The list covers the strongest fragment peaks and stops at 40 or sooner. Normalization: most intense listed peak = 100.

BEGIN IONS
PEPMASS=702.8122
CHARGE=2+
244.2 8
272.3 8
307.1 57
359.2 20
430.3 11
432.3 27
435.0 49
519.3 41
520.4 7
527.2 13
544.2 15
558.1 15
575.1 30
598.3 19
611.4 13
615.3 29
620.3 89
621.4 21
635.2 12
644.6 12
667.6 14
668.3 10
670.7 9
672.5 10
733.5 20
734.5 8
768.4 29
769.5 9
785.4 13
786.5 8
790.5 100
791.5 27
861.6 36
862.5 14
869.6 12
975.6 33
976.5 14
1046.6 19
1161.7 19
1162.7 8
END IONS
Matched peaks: y2 (272.3) | y3 (432.3) | y4 (519.3) | y5 (620.3) | y6 (733.5) | y7 (790.5) | y8 (861.6) | y9 (975.6) | y10 (1046.6) | y11 (1161.7) | b2 (244.2) | b3 (359.2) | b4 (430.3) | b5 (544.2) | b6 (615.3) | b8 (785.4) | b5-NH3 (527.2) | b6-NH3 (598.3) | b8-NH3 (768.4) | b9-NH3 (869.6) | y4+i (520.4) | y5+i (621.4) | y6+i (734.5) | b8-NH3+i (769.5) | b8+i (786.5) | y7+i (791.5) | y8+i (862.5) | y9+i (976.5) | y11+i (1162.7)
Rank 1: D[Carbamidomethyl]ADANAGLTSC[Carbamidomethyl]PR (prob. 40%) or [Carbamidomethyl]-DADANAGLTSC[Carbamidomethyl]PR (prob. 30%)
Too few site-determining ions to place the modification firmly.
Measured neutral mass: 1403.610 Da

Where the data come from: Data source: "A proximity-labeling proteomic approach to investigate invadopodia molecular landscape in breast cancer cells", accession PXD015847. The sample under study is from Homo sapiens. Sample conditions: strain: MDA-MB-231; material: cells; extract: avidin pulldown of biotinylated proteins. Peptides were produced with trypsin as the protease. For these measurements the instrument was LTQ Orbitrap Velos. MS2 resolution: low (0.5 m/z tolerance).